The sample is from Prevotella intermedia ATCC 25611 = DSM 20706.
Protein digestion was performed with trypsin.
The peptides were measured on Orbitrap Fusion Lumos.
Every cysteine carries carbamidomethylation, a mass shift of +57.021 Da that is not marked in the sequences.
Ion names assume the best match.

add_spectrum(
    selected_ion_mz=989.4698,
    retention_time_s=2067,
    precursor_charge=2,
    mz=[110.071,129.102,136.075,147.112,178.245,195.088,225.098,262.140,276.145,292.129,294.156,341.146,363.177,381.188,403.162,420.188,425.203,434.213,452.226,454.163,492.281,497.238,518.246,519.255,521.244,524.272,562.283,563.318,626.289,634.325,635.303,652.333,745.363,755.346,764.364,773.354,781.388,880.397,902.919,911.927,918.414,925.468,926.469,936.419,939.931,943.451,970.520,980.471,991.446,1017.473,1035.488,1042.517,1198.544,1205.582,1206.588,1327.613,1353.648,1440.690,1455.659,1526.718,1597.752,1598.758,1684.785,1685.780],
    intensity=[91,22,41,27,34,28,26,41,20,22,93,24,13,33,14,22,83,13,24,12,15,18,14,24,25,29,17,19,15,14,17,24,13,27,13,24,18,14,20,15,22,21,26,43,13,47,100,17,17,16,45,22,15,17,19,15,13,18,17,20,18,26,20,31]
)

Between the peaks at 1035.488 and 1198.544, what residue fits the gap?
The distance between the peaks is 163.056, which fits the residue mass of tyrosine (Y), 163.063.

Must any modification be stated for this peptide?
No, none to report.

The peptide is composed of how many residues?
A total of 17 residues.

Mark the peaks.
147.112 (y1 +K), 262.140 (y2 +D), 425.203 (y3 +Y), 524.272 (y4 +V), 652.333 (y5 +Q), 943.451 (y7 +YQ), 1042.517 (y8 +V), 1205.582 (y9 +Y), 1526.718 (y12 +SSF), 1597.752 (y13 +A), 1684.785 (y14 +S), 939.931 (y16^2 +GH), 294.156 (b3 +VGH), 381.188 (b4 +S), 452.226 (b5 +A), 626.289 (b7 +SS), 773.354 (b8 +F), 936.419 (b9 +Y), 1035.488 (b10 +V), 518.246 (b10^2), 1198.544 (b11 +Y), 634.325 (y5-H2O), 635.303 (y5-NH3), 902.919 (y15-NH3^2), 276.145 (b3-H2O), 363.177 (b4-H2O), 434.213 (b5-H2O), 521.244 (b6-H2O), 755.346 (b8-H2O), 918.414 (b9-H2O), 1017.473 (b10-H2O), 129.102 (a2), 745.363 (a8), 980.471 (prec-H2O^2), 195.088 (int. GH), 225.098 (int. HS), 292.129 (int. YQ), 420.188 (int. YQQ), 497.238 (int. SFYV), 519.255 (int. VYQQ), 110.071 (immonium H), 136.075 (immonium Y), 1206.588 (y9 iso1), 1598.758 (y13 iso1), 1685.780 (y14 iso1)

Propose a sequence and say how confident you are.
VGHSASSFYVYQQVYDK
Certainty: 99%

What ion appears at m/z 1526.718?
The peak at m/z 1526.718 is assigned to y12, which represents the last 12 residues (SSFYVYQQVYDK), charge 1+.

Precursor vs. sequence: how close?
By calculation the m/z is 989.4707, which means an error of -0.9 ppm.

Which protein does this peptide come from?
SusC/RagA family protein (CTI16_01175, A0AAJ3RIA0), residues 826 to 842; it is shared, with other genes numbering 3.